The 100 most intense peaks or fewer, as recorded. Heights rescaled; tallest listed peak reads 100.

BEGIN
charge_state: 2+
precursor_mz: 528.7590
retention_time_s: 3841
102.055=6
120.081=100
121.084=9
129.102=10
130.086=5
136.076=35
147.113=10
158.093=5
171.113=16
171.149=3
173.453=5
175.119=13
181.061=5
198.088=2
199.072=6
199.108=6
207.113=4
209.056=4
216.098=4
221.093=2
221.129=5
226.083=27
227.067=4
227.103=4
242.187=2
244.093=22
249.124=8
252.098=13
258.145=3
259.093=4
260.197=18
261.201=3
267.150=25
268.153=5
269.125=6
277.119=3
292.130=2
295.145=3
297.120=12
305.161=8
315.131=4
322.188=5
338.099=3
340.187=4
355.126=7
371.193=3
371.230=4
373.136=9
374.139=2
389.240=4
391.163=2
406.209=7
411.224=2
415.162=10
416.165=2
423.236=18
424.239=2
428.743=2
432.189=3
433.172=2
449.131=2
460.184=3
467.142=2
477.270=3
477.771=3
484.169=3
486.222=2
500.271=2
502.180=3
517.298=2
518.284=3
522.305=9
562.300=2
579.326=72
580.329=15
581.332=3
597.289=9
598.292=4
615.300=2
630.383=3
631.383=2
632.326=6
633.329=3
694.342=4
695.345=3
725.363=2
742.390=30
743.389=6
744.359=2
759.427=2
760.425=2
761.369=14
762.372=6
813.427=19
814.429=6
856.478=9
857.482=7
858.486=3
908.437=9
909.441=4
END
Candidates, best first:
#1 ENAYGVTFR [confident]
Share of listed intensity explained: 58%; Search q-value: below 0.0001; From protein: Outer membrane autotransporter barrel domain protein (HMPREF0397_1639, D5REK4); Protein positions: 3432-3440; Species: Fusobacterium nucleatum; Neutral mass: 1055.503 Da
Assignments:
a1 102.06
imm F 120.08
imm F 13C 121.08
imm Y 136.08
y1-NH3 158.09
y1 175.12
a2 216.10
int YG 221.09
int TF-CO 221.13
b2-H2O 226.08
b2-NH3 227.07
b2 244.09
int TF 249.12
int GVT 258.15
int AYG 292.13
b3-H2O 297.12
y2-NH3 305.16
b3 315.13
y2 322.19
y3-NH3 406.21
y3 423.24
y3 13C 424.24
b4-H2O 460.18
y4 522.31
y5-NH3 562.30
y5 579.33
y5 13C 580.33
y5 13C2 581.33
y6-NH3 725.36
y6 742.39
y6 13C 743.39
y7 813.43
y7 13C 814.43
Likely interfering peptide: FFENEELK [z=2] - y1 147.11, y2 260.20, b2 295.15, y3 389.24, y4 518.28, y5 632.33, y6 761.37, y7 908.44

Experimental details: The sample is from Fusobacterium nucleatum subsp. nucleatum ATCC 23726. Conditions of this sample: strain: ATCC 23726; material: cells; genome: NZ_CP028109.1. Digestion enzyme: trypsin. Tandem mass spectra were obtained on Orbitrap Fusion by means of HCD fragmentation.